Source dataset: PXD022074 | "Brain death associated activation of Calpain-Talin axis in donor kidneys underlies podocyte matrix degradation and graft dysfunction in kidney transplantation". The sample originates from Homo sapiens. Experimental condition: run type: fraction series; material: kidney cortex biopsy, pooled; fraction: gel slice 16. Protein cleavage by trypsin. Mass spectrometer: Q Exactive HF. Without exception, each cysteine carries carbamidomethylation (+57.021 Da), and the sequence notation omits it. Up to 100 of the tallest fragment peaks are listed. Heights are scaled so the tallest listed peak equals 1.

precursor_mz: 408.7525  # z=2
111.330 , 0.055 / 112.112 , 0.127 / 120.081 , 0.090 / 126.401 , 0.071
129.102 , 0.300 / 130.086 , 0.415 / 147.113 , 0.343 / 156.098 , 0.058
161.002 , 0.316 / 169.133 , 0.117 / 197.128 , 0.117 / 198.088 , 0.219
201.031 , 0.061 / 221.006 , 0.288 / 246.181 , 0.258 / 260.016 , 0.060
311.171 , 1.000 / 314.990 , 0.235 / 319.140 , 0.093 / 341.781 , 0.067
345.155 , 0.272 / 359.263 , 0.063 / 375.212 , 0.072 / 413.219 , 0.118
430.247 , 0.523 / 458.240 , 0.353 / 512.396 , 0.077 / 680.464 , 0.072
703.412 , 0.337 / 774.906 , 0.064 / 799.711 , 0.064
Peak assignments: 147.113 = y1 +K; 246.181 = y2 +V; 359.263 = y3 +I; 197.128 = b2 +(+26)-IG; 311.171 = b3 +N; 458.240 = b4 +F; 129.102 = y1-H2O; 130.086 = y1-NH3; 112.112 = a1; 169.133 = a2; 430.247 = a4; 319.140 = int. GNF; 120.081 = imm F
Leading candidate: (+26)-IGNFIVK (prob. 85%)
Modifications: an acetaldehyde adduct on the N-terminus
Intensity explained: 60%
Bonds covered: 5 of 6
Protein match: Sorbitol dehydrogenase (SORD, Q00796)
Residues: 57-63
Observed mass: 815.490 Da
Residues the ladder does not order: I1-G2